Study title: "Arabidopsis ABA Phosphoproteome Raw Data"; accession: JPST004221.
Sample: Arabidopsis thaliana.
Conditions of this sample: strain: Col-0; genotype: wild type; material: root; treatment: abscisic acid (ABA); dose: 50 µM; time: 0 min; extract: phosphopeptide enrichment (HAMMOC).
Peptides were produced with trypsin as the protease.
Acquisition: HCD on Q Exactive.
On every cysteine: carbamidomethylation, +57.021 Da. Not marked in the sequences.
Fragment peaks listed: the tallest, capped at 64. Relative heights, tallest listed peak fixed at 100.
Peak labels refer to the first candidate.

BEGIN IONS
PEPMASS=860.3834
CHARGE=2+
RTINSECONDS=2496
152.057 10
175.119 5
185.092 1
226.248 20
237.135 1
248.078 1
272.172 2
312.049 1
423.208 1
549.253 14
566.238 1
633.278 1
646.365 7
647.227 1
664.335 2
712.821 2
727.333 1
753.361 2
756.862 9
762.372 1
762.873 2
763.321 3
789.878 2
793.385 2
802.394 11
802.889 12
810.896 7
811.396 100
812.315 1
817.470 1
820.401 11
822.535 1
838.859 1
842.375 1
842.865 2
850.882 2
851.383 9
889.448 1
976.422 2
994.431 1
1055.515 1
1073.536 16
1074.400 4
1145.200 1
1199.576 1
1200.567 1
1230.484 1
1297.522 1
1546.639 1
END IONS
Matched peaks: y1 = 175.119; y5 = 646.365; y7 = 889.448; y9 = 1073.536; y12++ = 727.333; b3 = 423.208; b5 = 647.227; b9 = 1074.400; y9-H2O = 1055.515; y11-H3PO4 = 1199.576; b5-H3PO4 = 549.253; b9-H3PO4 = 976.422; parent-H3PO4++ = 811.396; parent-H2O++ = 851.383; internal-PS = 185.092
Possible identities: {"HERGS(+79.97)PSQDTAWLR": 0.90}
Modifications: phosphorylation on S5
Chemical formula: C69H107N24O26P
Theoretical neutral mass: 1718.7526 Da
Precursor error: -0.2 ppm
Share of listed intensity explained: 59%
Backbone bonds with an ion: 6 of 13
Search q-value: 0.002
Stretches of unproven order: H1-E2, G4-S5, P6-S7, Q8-D9, T10-L13